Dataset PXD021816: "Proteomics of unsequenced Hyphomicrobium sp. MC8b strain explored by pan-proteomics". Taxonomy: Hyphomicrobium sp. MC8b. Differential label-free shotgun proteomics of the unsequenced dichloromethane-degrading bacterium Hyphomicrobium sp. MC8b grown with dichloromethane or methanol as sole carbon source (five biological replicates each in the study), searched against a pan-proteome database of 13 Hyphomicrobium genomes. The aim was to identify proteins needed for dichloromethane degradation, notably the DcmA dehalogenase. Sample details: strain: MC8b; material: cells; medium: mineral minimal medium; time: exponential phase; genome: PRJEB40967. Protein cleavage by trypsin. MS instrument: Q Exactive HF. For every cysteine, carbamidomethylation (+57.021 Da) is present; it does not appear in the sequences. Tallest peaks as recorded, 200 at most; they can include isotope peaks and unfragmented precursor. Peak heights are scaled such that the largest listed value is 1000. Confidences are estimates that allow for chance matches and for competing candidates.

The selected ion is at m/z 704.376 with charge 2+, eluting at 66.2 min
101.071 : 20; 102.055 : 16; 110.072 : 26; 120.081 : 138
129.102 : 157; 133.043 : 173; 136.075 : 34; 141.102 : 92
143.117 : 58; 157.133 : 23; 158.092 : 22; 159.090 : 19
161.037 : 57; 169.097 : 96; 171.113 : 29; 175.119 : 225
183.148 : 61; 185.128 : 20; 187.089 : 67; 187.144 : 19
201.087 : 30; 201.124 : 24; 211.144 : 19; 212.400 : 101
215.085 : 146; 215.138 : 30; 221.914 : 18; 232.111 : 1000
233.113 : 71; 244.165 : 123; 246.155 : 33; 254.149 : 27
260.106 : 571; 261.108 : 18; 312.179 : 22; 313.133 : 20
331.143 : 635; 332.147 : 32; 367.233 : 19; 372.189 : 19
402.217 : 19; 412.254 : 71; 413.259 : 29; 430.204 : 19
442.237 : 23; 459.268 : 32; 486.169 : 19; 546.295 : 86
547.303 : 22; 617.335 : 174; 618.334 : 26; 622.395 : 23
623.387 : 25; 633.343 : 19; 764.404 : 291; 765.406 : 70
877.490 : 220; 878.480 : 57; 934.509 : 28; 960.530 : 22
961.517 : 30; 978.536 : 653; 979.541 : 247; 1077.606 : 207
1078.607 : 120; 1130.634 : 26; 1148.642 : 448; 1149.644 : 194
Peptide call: CVAVTLFASNVAR
Assignment confidence: very strong
Calculated mass: 1406.7340 Da; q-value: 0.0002
Peaks accounted for: 120.081 Imm-F, 133.043 a1, 143.117 int(VA-CO), 158.092 y1-NH3, 171.113 int(VA), 175.119 y1, 187.144 int(TL-CO), 201.124 int(VT), 215.138 int(TL), 232.111 a2, 233.113 a2 13C, 246.155 y2, 260.106 b2, 261.108 b2 13C, 313.133 b3-H2O, 331.143 b3, 332.147 b3 13C, 372.189 int(ASNV), 442.237 y4-NH3, 459.268 y4, 546.295 y5, 547.303 y5 13C, 617.335 y6, 618.334 y6 13C, 764.404 y7, 765.406 y7 13C, 877.490 y8, 960.530 y9-H2O, 961.517 y9-NH3, 978.536 y9, 979.541 y9 13C, 1077.606 y10, 1078.607 y10 13C, 1130.634 y11-H2O, 1148.642 y11, 1149.644 y11 13C